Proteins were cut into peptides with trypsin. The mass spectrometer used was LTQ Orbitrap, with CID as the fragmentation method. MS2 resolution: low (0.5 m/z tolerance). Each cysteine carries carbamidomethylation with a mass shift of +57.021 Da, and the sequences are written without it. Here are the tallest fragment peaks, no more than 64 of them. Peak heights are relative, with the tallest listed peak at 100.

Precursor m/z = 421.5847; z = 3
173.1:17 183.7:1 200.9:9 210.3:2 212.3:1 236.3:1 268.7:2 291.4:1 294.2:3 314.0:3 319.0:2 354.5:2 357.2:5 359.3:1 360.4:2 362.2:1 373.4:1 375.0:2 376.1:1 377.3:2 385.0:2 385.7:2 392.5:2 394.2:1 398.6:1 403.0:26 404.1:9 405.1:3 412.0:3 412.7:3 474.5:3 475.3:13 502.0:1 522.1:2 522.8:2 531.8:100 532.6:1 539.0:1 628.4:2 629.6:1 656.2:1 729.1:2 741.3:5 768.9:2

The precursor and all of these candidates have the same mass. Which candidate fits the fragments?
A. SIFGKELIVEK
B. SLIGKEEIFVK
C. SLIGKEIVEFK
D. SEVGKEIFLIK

C, that is, SLIGKEIVEFK. The b and y ions that match come to 4 for A, 5 for B, 9 for C and 3 for D.

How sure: 99%
Annotation: [(173.1, "a2"), (200.9, "b2"), (294.2, "y2"), (314.0, "b3"), (392.5, "y10³⁺"), (475.3, "y8²⁺"), (531.8, "y9²⁺"), (741.3, "b7")]